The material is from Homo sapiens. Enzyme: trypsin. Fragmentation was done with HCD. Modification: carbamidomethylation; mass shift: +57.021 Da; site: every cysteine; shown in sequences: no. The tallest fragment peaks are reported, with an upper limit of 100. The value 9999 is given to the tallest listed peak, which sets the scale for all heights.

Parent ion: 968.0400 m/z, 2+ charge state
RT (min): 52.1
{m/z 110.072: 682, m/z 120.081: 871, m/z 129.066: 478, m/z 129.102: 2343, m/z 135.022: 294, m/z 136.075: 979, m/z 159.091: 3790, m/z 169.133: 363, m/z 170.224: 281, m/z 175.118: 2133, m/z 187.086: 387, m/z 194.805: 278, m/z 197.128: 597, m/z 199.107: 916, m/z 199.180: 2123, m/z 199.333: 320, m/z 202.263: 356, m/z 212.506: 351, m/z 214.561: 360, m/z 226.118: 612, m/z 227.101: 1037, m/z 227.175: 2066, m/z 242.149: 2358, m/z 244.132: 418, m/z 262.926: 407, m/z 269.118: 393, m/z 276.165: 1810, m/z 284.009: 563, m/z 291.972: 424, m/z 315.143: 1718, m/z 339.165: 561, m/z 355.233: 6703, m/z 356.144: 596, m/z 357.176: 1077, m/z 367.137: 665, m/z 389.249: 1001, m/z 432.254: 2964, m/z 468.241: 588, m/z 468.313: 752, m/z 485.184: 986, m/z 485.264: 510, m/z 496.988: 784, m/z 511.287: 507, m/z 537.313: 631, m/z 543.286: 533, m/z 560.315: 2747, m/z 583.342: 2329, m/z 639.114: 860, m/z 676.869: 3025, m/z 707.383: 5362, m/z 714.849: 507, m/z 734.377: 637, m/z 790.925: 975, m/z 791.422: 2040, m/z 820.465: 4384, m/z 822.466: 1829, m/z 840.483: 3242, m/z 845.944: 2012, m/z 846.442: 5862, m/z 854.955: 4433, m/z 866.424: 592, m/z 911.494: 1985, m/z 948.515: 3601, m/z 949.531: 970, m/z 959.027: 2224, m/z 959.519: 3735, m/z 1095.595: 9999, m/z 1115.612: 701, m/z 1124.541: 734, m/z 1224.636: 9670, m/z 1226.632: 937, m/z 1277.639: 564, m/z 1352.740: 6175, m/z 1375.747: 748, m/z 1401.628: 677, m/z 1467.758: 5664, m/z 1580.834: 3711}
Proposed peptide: LLQLDKEFQLFQGVTR
P(correct): 99%
Alternatives: none close
Modified residues: none
Monoisotopic mass: 1934.0625 Da
Precursor error: +1.5 ppm
Precursor neutral mass: 1934.065 Da
Order not fixed by the main ion series: G13-V14
Ion assignments: 120.081 immonium F | 175.118 y1 | 199.180 a2 | 227.175 b2 | 242.149 int(LQ) | 276.165 y2 | 355.233 b3 | 357.176 int(QLD) | 432.254 y4 | 468.313 b4 | 543.286 y5-NH3 | 560.315 y5 | 583.342 b5 | 676.869 y11(2+) | 707.383 y6 | 734.377 y12(2+) | 790.925 y13(2+) | 820.465 y7 | 822.466 b7-H2O | 840.483 b7 | 845.944 y14-H2O(2+) | 846.442 y14-NH3(2+) | 854.955 y14(2+) | 911.494 y15(2+) | 948.515 y8 | 959.027 prec-H2O(2+) | 959.519 prec-NH3(2+) | 1095.595 y9 | 1115.612 b9 | 1224.636 y10 | 1352.740 y11 | 1375.747 b11 | 1467.758 y12 | 1580.834 y13